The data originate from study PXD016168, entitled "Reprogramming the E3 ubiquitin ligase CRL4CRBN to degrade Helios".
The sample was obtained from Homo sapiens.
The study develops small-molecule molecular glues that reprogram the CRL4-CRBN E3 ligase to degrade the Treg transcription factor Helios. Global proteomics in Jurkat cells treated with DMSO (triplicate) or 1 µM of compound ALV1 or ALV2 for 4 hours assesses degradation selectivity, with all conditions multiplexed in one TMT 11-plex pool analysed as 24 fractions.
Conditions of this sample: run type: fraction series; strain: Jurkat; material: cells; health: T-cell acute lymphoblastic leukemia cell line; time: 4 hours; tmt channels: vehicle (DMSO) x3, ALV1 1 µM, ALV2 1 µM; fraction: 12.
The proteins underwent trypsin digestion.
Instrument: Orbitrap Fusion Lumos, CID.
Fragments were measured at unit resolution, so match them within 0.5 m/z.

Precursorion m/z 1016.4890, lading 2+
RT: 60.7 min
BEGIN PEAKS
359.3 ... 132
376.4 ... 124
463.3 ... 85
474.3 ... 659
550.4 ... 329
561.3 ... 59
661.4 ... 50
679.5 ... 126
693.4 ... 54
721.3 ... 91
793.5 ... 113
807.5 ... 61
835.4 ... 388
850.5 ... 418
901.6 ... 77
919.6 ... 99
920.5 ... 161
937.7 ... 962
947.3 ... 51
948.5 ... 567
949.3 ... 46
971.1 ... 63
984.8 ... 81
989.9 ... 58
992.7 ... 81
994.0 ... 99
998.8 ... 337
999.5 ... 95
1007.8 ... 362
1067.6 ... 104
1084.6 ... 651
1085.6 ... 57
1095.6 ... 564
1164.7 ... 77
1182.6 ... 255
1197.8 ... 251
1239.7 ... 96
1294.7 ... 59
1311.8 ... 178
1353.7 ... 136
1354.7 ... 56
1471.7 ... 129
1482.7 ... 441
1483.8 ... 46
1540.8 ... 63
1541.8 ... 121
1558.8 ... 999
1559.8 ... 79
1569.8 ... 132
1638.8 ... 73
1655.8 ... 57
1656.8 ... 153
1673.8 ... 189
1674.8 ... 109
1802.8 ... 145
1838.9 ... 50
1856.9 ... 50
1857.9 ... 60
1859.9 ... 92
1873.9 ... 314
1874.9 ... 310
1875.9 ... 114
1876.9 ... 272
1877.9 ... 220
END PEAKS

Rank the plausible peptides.
(+229.16)-EDSC(+57.02)NLFSGNESSK(+229.16) (99%)

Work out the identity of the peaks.
376.4 -> y1 | 463.3 -> y2 | 550.4 -> y3 | 679.5 -> y4 | 793.5 -> y5 | 850.5 -> y6 | 937.7 -> y7 | 1084.6 -> y8 | 1197.8 -> y9 | 1311.8 -> y10 | 1471.7 -> y11 | 1558.8 -> y12 | 1673.8 -> y13 | 359.3 -> b1 | 474.3 -> b2 | 561.3 -> b3 | 721.3 -> b4 | 835.4 -> b5 | 948.5 -> b6 | 1095.6 -> b7 | 1182.6 -> b8 | 1239.7 -> b9 | 1353.7 -> b10 | 1482.7 -> b11 | 1569.8 -> b12 | 1656.8 -> b13 | 661.4 -> y4-H2O | 919.6 -> y7-H2O | 1294.7 -> y10-NH3 | 1540.8 -> y12-H2O | 1655.8 -> y13-H2O | 1164.7 -> b8-H2O | 1638.8 -> b13-H2O | 693.4 -> a4 | 807.5 -> a5 | 920.5 -> a6 or y7-NH3 | 1067.6 -> y8-NH3 or a7 | 1541.8 -> y12-NH3 or a12 | 1007.8 -> precursor-H2O 2+ | 949.3 -> b6 M+1 | 1085.6 -> y8 M+1 | 1354.7 -> b10 M+1 | 1483.8 -> b11 M+1 | 1559.8 -> y12 M+1 | 1674.8 -> y13 M+1